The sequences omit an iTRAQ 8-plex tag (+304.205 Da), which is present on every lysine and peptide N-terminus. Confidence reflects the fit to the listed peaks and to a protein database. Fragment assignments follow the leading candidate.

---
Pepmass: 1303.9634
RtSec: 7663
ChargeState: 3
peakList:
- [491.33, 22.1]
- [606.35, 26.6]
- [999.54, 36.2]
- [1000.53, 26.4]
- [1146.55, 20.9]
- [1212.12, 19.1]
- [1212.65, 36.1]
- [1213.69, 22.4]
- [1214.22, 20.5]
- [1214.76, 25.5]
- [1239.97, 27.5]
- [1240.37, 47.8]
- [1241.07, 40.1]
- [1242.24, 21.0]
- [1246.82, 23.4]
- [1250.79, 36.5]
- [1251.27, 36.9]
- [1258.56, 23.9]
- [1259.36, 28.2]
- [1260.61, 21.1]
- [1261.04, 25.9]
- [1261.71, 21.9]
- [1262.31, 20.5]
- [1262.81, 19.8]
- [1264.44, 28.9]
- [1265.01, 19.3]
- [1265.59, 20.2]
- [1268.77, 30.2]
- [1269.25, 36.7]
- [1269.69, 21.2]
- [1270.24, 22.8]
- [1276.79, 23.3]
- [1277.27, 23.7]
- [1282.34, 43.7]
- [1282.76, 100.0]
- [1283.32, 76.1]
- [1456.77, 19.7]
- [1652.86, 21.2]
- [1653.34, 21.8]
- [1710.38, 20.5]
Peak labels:
y_8+: 999.54
y_9+ +M[Oxidation]: 1146.55
y_25++: 1710.38
b_2+ +AD: 491.33
b_3+ +N[Deamidated]: 606.35
b_15++: 1212.65
b_16++ +I: 1269.25
y_24++ or b_9-H2O+: 1652.86
y_8+ isotope: 1000.53
Putative peptide: ADN[Deamidated]NFNKEQQN[Deamidated]AFYEILNM[Oxidation]PNLNEEQR
Estimated confidence: 15%
Competing matches: ADN[Deamidated]NFNKEQ[Deamidated]QNAFYEILNM[Oxidation]PNLNEEQR (prob. 15%); ADN[Deamidated]NFNKEQQ[Deamidated]NAFYEILNM[Oxidation]PNLNEEQR (prob. 10%); ADN[Deamidated]NFN[Deamidated]KEQQNAFYEILNM[Oxidation]PNLNEEQR (prob. 10%)
Same sequence; the site is what is uncertain.
Observed mass: 3908.868 Da

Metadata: The sample material stems from Mus musculus. Conditions of this sample: strain: Ht22; material: cells; extract: PI3K p85 immunoprecipitate; mixed channels: astrocyte conditioned media x3, cell-free media x3, blocking-peptide negative control. Digestion protease: trypsin. Spectra were acquired by CID fragmentation; the instrument was Orbitrap Fusion. Fragment tolerance: 0.5 m/z.